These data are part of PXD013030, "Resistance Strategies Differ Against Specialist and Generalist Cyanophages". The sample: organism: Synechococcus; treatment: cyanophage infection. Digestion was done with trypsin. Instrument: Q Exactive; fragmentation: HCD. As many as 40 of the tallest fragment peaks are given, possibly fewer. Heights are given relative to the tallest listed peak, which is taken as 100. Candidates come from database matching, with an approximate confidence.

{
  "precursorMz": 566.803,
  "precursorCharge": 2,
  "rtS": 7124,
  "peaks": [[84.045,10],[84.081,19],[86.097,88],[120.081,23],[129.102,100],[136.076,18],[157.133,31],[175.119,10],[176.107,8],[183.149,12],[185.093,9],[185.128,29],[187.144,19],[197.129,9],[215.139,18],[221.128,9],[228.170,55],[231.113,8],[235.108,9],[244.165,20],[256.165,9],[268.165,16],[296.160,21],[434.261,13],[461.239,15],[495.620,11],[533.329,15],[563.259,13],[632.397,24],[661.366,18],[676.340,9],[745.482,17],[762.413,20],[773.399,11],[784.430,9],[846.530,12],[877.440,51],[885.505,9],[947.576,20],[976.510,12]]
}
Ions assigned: y1 = 175.119, y5 = 661.366, y6 = 762.413, y7 = 877.440, y8 = 976.510, b2 = 256.165, a1 = 129.102, a2 = 228.170, immonium E-H2O = 84.045, immonium L/I = 86.097, immonium F = 120.081
Rank 1: (cam)-VVDTPEFIR
P(correct): 80%
Measured neutral mass: 1131.591 Da